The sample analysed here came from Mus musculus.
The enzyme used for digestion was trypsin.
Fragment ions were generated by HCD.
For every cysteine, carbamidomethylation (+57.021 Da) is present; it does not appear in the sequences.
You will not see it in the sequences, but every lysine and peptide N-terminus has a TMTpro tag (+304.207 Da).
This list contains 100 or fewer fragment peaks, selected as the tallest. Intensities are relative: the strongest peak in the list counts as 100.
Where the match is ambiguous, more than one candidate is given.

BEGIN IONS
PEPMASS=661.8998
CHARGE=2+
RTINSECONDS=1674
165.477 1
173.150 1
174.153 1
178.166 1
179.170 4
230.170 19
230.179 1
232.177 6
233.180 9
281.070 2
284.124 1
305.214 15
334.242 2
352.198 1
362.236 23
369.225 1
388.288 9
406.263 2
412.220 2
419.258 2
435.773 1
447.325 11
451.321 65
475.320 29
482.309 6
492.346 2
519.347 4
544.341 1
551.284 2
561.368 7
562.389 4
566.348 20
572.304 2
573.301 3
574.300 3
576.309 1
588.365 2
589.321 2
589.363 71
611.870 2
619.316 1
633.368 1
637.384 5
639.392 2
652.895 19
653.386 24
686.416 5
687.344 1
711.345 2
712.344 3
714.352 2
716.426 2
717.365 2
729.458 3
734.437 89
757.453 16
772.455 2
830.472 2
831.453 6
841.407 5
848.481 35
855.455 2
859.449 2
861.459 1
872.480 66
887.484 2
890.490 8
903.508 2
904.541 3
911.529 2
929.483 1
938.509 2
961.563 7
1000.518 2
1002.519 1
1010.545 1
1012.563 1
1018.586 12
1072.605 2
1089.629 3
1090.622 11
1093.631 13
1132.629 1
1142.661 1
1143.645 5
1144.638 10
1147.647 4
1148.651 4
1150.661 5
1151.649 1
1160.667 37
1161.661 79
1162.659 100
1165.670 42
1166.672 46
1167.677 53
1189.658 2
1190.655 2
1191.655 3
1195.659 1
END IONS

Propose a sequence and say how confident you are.
GINPADK
Match confidence: firm, 99%

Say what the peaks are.
734.437 is y4 | 589.363 is b3 | 872.480 is b6 | 451.321 is y1 | 848.481 is y5 | 475.320 is b2 | 653.386 is precursor-NH3^2 | 362.236 is b1 | 566.348 is y2 | 652.895 is precursor-H2O^2 | 757.453 is b5 | 305.214 is tag ion | 447.325 is a2 | 961.563 is y6 | 561.368 is a3 | 831.453 is y5-NH3 | 686.416 is b4 | 637.384 is y3 | 729.458 is a5 | 855.455 is b6-NH3 | 334.242 is a1 | 830.472 is y5-H2O | 716.426 is y4-H2O | 284.124 is internal PAD

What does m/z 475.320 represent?
m/z 475.320 is assigned as b2, that is, the first 2 residues (GI), charge 1+.